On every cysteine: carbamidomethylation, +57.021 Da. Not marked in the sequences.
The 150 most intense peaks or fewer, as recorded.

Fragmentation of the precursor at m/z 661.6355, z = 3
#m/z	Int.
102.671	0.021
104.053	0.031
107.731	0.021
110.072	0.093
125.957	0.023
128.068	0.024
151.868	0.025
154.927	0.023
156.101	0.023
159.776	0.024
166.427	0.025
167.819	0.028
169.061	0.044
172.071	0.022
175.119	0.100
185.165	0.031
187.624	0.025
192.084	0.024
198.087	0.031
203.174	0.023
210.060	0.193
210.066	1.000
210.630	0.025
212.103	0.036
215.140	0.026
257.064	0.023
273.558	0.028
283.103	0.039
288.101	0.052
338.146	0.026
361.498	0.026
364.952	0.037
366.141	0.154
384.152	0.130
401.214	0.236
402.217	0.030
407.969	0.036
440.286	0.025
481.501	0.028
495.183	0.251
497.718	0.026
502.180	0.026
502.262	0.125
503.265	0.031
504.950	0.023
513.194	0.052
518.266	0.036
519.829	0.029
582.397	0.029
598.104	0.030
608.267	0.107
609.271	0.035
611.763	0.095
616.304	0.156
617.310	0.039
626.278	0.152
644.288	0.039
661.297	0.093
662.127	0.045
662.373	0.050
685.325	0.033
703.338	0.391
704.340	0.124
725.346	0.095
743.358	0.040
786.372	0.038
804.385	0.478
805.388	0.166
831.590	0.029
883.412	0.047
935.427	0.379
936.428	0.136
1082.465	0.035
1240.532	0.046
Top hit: EGGGTELVGTM[Oxidation]MTSNTPER (prob. 98%)
Bond coverage: 10 of 18
Organism: Homo sapiens
Order not fixed by the main ion series: E1-L7, G9-T10, P17-E18
Matched peaks: 104.05 imm(M); 169.06 b2-H2O+; 172.07 internal GGG; 175.12 y1+; 283.10 b4-H2O+; 384.15 b5-H2O+; 401.21 y3+; 402.22 y3+ M+1; 502.26 y4+; 503.27 y4+ M+1; 513.19 b6-H2O+; 611.76 y11-H2O++; 616.30 y5+; 617.31 y5+ M+1; 626.28 b7-H2O+; 644.29 b7+; 685.33 y6-H2O+; 703.34 y6+; 704.34 y6+ M+1; 725.35 b8-H2O+; 743.36 b8+; 786.37 y7-H2O+; 804.39 y7+; 805.39 y7+ M+1; 883.41 b10-H2O+; 935.43 y8+; 936.43 y8+ M+1; 1082.47 y9+; 1240.53 y11+

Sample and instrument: Sampled organism(s): Homo sapiens. Sample details: strain: U2OS; material: cells; extract: SUMO-modified peptides enriched; method: Q Exactive HF, fractionated; fraction: fraction 1. The protease here was trypsin. The experiment used HCD for fragmentation.